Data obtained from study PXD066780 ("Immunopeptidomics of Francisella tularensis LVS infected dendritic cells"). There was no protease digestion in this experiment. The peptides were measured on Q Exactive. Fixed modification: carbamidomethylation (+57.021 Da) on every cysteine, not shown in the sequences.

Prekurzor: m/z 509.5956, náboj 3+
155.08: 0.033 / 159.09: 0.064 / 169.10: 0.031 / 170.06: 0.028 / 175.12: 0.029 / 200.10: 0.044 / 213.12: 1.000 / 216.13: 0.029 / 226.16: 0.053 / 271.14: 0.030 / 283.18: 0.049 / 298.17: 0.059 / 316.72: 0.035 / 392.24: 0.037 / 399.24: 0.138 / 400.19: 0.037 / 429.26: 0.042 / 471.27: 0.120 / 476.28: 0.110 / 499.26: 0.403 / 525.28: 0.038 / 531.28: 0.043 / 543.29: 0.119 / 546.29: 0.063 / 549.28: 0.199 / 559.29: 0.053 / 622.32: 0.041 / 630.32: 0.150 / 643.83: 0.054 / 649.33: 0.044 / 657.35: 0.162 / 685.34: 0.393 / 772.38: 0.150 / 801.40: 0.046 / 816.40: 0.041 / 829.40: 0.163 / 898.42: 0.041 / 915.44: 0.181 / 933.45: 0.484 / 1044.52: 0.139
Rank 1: DRQVWSGSKAAGAPP
Certainty: 0.99
Chemical formula: C66H103N21O21
Theoretical neutral mass: 1525.7637 Da
Error: +0.8 ppm
Intensity explained: 62%
Backbone bonds with an ion: 8 of 14
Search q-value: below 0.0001
Protein match: Protein OS-9 (Os9, Q8K2C7)
Observed mass: 1525.765 Da
Ion assignments:
y2 +PP: 213.12
b3 +DRQ: 400.19
b4 +V: 499.26
b5 +W: 685.34
b6 +S: 772.38
b7 +G: 829.40
b9 +SK: 1044.52
b12^2 +AAG: 622.32
b8-H2O: 898.42
b10-H2O^2: 549.28
a4: 471.27
a5: 657.35
a7: 801.40
internal AP: 169.10
internal AAG: 200.10
internal SK: 216.13
internal AAGA: 271.14
immonium W: 159.09